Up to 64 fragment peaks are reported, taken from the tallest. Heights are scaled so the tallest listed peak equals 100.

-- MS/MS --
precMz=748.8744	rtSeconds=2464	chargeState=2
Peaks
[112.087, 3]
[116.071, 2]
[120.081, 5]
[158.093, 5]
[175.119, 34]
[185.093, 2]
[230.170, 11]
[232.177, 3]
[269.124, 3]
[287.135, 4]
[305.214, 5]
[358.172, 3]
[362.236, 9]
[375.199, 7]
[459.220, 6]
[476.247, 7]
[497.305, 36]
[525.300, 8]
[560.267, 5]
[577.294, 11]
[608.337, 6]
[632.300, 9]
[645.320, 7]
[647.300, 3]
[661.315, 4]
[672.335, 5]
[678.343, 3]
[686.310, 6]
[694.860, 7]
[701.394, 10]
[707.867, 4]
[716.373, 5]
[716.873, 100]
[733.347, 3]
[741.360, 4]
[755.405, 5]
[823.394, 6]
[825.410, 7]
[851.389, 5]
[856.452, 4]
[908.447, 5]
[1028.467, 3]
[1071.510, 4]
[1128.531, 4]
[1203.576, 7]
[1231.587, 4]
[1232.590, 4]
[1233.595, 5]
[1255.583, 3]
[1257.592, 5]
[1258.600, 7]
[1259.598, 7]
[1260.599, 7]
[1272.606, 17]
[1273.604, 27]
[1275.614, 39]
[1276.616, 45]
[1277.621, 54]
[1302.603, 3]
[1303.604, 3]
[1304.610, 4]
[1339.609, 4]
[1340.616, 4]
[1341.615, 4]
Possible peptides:
#1 [TMTpro]-GYM[Oxidation]FTTTAER: 99%
Mods: a TMTpro tag on the N-terminus and oxidation on M3 | Theoretical neutral mass: 1495.7302 Da | Error: +2.7 ppm | Bonds covered: 8 of 9 | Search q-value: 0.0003 | Observed mass: 1495.734 Da | Order not shown by the fragments: A8-E9
Peak annotations: 112.087 = Imm-R-NH3 | 120.081 = Imm-F | 158.093 = y1-NH3 | 175.119 = y1 | 287.135 = y2-NH3 | 305.214 = whole tag | 358.172 = y3-NH3 | 362.236 = b1 | 375.199 = y3 | 459.220 = y4-NH3 | 476.247 = y4 | 497.305 = a2 | 525.300 = b2 | 560.267 = y5-NH3 | 577.294 = y5 | 608.337 = b3-CH4SO | 661.315 = y6-NH3 | 672.335 = b3 | 678.343 = y6 | 716.873 = prec-CH4SO 2+ | 755.405 = b4-CH4SO | 825.410 = y7 | 856.452 = b5-CH4SO | 908.447 = y8-CH4SO | 1071.510 = y9-CH4SO | 1304.610 = b9-H2O

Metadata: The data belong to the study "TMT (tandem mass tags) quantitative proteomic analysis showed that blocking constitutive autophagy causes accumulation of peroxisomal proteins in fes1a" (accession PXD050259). The sample was obtained from Arabidopsis thaliana. Sample conditions: material: seedlings; medium: MS solid medium. The sample was digested using trypsin. The spectra come from Q Exactive HF, and fragmentation was by HCD.